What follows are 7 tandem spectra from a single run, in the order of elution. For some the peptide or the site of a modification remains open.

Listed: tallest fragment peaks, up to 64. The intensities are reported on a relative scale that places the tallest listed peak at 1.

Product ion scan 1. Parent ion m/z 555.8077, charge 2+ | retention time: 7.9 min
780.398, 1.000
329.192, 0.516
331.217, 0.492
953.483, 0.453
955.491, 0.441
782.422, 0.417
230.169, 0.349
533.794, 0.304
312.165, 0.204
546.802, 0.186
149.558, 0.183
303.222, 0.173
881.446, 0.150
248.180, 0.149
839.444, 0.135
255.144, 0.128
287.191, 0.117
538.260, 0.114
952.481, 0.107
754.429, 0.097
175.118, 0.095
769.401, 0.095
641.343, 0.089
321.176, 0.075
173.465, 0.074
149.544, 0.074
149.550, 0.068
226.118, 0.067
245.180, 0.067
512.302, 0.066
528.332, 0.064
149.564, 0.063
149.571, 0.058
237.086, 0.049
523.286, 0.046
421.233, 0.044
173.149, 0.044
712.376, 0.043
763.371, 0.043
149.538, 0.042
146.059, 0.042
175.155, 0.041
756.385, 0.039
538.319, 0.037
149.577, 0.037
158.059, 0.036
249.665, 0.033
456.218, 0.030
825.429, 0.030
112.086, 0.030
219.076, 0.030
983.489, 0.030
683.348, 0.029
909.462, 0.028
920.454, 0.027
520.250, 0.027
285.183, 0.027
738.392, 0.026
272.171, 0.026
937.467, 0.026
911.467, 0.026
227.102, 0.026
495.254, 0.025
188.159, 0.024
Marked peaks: 780.398: y7 | 329.192: y3 | 331.217: b1 | 782.422: b5 | 230.169: intact tag | 312.165: y3-NH3 | 546.802: precursor-H2O^2+ | 303.222: a1 | 839.444: b6 | 255.144: y2-NH3 | 538.260: y5-NH3 | 754.429: a5 | 175.118: y1 | 226.118: PQ internal | 528.332: a3 | 763.371: y7-NH3 | 538.319: b3-H2O | 112.086: imm(R-NH3) | 683.348: y6 | 272.171: y2 | 227.102: PE internal
Match: (+229.16)-TPQPEGPR (70%)

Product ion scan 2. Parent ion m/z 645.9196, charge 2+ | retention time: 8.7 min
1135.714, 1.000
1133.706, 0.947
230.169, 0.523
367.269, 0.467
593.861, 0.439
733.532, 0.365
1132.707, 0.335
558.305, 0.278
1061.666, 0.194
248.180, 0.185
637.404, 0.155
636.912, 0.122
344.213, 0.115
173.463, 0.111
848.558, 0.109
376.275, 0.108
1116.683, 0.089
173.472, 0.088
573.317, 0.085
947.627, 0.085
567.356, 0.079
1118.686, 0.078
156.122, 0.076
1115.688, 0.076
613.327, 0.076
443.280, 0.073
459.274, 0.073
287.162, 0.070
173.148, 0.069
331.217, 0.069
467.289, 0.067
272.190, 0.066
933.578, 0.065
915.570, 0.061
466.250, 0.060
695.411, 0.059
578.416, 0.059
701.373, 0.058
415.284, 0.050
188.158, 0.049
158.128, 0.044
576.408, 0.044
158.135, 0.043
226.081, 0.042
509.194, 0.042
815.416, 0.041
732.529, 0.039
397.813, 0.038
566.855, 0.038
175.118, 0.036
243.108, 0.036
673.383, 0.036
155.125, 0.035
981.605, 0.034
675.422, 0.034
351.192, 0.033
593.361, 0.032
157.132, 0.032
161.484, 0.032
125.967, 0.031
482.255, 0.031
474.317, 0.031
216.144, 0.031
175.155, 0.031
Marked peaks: nothing assigned
Match: no reliable match

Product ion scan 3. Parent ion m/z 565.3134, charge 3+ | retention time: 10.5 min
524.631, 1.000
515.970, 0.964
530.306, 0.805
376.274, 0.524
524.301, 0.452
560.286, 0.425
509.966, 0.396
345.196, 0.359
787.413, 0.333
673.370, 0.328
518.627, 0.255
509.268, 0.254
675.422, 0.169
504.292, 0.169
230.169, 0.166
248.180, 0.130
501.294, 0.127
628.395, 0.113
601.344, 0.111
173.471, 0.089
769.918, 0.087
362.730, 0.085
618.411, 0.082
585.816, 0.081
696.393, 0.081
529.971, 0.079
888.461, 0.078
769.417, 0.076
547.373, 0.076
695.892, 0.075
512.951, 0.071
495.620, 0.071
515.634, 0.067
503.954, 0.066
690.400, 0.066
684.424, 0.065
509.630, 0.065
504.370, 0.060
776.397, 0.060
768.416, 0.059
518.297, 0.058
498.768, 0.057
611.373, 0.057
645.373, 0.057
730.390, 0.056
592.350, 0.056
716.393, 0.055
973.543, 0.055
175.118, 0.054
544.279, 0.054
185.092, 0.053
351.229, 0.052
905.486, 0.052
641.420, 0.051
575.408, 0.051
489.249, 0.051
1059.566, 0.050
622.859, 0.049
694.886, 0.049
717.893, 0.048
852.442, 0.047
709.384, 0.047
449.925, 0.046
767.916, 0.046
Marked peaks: nothing assigned
Match: no confident match

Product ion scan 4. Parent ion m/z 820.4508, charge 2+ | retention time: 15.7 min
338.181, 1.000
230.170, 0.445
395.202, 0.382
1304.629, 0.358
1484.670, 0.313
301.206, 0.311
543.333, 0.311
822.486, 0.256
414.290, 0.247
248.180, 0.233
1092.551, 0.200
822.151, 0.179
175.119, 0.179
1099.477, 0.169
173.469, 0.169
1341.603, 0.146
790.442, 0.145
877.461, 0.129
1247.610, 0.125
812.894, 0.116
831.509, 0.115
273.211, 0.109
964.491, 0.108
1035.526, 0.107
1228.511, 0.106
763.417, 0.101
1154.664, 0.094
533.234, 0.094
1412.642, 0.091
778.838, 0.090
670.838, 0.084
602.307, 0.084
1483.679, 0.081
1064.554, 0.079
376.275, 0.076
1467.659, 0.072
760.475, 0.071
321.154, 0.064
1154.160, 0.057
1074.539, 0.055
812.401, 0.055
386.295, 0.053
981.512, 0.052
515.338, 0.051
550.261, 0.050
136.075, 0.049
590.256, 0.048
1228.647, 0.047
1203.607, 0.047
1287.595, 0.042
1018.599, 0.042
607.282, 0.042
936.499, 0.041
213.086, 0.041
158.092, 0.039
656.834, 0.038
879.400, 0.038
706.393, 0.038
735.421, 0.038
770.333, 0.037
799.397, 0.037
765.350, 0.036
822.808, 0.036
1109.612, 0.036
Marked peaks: nothing assigned
Match: unknown

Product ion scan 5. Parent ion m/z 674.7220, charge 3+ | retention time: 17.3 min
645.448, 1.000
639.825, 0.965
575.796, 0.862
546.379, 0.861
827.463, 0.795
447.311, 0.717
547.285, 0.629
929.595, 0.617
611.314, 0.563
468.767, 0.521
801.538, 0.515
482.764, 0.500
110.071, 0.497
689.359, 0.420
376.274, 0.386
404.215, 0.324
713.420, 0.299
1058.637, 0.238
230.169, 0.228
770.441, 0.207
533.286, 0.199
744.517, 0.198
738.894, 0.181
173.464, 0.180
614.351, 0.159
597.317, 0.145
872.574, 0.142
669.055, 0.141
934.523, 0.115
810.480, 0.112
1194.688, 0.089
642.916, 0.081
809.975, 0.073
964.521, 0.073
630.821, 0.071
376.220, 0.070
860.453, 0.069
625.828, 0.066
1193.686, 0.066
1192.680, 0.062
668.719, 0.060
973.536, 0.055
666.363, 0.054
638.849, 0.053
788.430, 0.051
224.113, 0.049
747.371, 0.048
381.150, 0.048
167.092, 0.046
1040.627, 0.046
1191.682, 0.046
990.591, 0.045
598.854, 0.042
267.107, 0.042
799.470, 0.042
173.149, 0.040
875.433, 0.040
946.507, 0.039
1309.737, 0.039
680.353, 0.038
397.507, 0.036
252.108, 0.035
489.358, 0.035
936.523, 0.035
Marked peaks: 546.379: y3 | 447.311: y2 | 929.595: y6 | 376.274: y1 | 1058.637: y7 | 230.169: intact tag | 738.894: b10^2+ | 669.055: precursor-NH3^3+ | 964.521: b6 | 668.719: precursor-H2O^3+ | 788.430: b11^2+ | 1040.627: y7-H2O | 946.507: b6-H2O
Match: (+229.16)-LSIFC(+57.02)NEVQRVAK(+229.16) (50%)

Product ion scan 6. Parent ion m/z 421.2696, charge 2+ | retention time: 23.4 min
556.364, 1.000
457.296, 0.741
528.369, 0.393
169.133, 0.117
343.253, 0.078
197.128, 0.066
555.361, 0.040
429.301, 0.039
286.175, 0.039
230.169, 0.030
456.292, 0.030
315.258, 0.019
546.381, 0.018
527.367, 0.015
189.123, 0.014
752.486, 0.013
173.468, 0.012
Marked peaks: nothing assigned
Match: unidentified

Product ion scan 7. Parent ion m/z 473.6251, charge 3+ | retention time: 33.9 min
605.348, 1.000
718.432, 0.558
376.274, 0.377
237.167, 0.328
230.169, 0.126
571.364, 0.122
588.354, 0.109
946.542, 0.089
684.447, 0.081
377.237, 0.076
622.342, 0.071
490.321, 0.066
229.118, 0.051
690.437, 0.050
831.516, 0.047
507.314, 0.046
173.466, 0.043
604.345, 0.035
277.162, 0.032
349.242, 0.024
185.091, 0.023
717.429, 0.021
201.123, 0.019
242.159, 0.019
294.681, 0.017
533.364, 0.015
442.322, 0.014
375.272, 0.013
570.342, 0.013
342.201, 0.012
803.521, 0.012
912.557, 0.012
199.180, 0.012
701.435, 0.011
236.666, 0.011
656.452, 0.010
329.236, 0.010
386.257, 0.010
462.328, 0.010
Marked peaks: 605.348: b3 | 718.432: b4 | 376.274: y1 | 237.167: y2^2+ | 230.169: intact tag | 588.354: y3 | 946.542: b6 | 377.237: b1 | 490.321: b2 | 229.118: LD internal | 690.437: a4 | 831.516: b5 | 349.242: a1 | 201.123: LD-CO internal | 294.681: y3^2+ | 570.342: y3-H2O | 342.201: LDL internal | 803.521: a5 | 701.435: y4 | 462.328: a2
Match: (+229.16)-FLDLLDPK(+229.16) (98%)

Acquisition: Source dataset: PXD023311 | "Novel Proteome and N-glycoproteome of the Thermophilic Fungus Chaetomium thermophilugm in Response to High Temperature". The biological source of the sample is Thermochaetoides thermophila. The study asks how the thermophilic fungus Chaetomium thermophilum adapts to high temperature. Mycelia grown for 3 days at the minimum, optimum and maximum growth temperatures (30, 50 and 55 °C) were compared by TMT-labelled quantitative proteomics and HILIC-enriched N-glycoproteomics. Conditions of this sample: strain: CGMCC 3.17990; material: mycelium; medium: CCM medium; time: 3 days growth; temperature: 30, 50 and 55 °C mixed in one TMT set; fraction: 10. For digestion, trypsin was used. Note that the data were acquired on Q Exactive Plus with HCD fragmentation.